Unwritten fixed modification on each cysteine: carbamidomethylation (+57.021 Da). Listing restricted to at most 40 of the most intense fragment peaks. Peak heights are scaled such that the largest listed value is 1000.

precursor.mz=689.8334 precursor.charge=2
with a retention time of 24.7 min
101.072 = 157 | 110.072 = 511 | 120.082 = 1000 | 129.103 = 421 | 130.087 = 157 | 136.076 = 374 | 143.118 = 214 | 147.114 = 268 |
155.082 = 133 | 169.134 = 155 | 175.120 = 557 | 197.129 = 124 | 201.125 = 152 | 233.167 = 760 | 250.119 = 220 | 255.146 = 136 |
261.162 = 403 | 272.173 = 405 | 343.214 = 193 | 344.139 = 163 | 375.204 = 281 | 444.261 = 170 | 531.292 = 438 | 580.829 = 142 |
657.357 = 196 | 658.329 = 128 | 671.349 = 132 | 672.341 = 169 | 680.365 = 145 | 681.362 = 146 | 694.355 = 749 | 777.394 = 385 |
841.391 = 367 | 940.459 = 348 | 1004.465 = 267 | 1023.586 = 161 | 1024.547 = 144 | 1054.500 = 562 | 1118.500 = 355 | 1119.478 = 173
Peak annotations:
120.08	immonium F
136.08	immonium Y
175.12	y1
233.17	a2
255.15	y2-NH3
261.16	b2
272.17	y2
343.21	y3
375.20	b3
444.26	y4
531.29	y5
694.36	y6
777.39	y7-CH4SO
841.39	y7
940.46	y8-CH4SO
1004.47	y8
1054.50	y9-CH4SO
1118.50	y9
What it could be:
  LFNYM(+15.99)YSTAPR - high, 99%
Modified residues: oxidation on M5 | Mass error: +9.8 ppm | Bonds covered: 9 of 10 | Neutral mass: 1377.652 Da | Stretches of unproven order: L1-F2

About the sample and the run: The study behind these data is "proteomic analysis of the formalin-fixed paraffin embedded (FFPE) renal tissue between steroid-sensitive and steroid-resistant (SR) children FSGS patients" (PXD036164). Taxonomy: Homo sapiens. The sample: material: kidney biopsy, formalin-fixed paraffin-embedded; clinical group: focal segmental glomerulosclerosis (children). Enzyme used for proteolysis: trypsin. Instrument used: Q Exactive HF. Fragmentation used: HCD.